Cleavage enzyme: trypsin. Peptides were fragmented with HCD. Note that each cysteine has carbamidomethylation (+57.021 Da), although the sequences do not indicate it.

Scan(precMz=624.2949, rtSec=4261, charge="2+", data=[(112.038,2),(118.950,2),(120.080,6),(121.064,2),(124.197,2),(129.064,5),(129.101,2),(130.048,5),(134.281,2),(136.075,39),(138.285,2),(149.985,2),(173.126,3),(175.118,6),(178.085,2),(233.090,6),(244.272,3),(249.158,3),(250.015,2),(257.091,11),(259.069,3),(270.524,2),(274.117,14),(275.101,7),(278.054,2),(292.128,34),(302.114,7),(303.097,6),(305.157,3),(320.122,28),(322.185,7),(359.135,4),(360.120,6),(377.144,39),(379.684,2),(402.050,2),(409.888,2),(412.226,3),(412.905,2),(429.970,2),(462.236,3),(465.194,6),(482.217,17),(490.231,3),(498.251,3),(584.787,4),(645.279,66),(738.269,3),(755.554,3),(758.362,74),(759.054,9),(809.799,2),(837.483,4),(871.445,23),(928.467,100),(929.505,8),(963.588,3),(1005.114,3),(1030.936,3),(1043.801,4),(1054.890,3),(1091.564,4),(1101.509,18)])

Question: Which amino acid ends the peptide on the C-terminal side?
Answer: Arginine, written R.

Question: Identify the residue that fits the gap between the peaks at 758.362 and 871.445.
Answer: The difference is 113.083, which corresponds to leucine or isoleucine (L/I), residue mass 113.084.

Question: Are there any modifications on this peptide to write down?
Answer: Yes, it bears acetylation on the N-terminus.

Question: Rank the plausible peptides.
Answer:
  [Acetyl]-NYGLLYCFR (99%)

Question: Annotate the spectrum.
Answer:
immonium F	120.080
a1	129.064
immonium Y	136.075
y1	175.118
a2	292.128
b2-H2O	302.114
b2-NH3	303.097
y2-NH3	305.157
b2	320.122
y2	322.185
b3-H2O	359.135
b3-NH3	360.120
b3	377.144
y5^2	379.684
a4	462.236
y3-NH3	465.194
y3	482.217
b4	490.231
y4	645.279
y5	758.362
y6	871.445
y7	928.467

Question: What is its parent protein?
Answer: Somatotropin (GH1, P01241), residues 185 to 193 (other genes whose proteins hold it: 3).

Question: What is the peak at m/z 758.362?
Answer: Assignment for m/z 758.362: y5, i.e. the last 5 residues (LYCFR), charge 1+.

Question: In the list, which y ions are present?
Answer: y1, y2, y3, y4, y5, y6 and y7.